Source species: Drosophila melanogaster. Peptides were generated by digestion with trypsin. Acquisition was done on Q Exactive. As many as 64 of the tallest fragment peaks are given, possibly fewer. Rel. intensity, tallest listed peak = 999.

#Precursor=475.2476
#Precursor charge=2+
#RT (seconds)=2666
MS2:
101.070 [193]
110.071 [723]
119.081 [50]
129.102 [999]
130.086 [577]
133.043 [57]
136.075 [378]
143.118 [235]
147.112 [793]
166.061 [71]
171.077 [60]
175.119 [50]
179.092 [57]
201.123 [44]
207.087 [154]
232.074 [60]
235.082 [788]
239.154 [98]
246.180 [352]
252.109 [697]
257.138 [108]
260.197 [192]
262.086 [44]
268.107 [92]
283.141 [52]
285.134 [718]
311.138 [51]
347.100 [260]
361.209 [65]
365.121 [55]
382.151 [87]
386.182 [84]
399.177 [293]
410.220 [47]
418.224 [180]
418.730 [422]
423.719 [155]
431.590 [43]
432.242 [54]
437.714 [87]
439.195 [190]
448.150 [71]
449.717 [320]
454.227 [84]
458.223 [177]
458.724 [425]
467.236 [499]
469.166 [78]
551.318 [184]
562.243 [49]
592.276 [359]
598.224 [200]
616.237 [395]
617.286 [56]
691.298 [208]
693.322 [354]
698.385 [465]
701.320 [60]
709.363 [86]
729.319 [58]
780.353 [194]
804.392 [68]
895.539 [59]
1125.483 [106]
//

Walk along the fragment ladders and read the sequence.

A precursor at m/z 475.2476 with charge 2+ means a neutral mass of 948.481 Da.

Here is the y series, read from the C-terminus and starting from water plus a proton (19.018):
y1 147.112: +128.094 = K
y2 260.197: +113.085 = L/I
y4 551.318: +291.121 = a gap (could be Q + Y, in either order)
y5 698.385: +147.067 = F
How far from the last y ion to MH+? 251.10 = a gap (could be H + N, in either order)

b-ion ladder, read starting at the N-terminus, from a single proton (1.007):
b2 252.109: +251.102 = a gap (could be H + N, in either order)
b3 399.177: +147.068 = F
b4 562.243: +163.066 = Y
Final b -> MH+ less water: 369.23 = residues not identified by this step

Across the two ladders, b 562.243 to the complement of y 260.197: 128.06 = Q

The steps fix {251.102}FYQLK, where a mass stands for residues that they leave open. Each L may be isoleucine.

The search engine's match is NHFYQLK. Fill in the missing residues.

NH weighs 251.102, for the gap of 251.102.
Total: 948.482 Da calculated, 948.481 Da from the precursor.

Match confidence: confident
Assignments: y1 147.112, y2 260.197, y4 551.318, y5 698.385, y6^2 418.224, b2 252.109, b3 399.177, b4 562.243, y1-H2O 129.102, y1-NH3 130.086, b2-NH3 235.082, b3-NH3 382.151, int FYQ 439.195, Q immonium 101.070, H immonium 110.071, Y immonium 136.075
Looks chimeric with: FHTDDITC(+57.02)ADVK/3 at m/z 474.55, with y2 246.180, b2 285.134, y3 361.209, b3 386.182, y4 432.242, y5 592.276, b5 616.237, y6 693.322, b6 729.319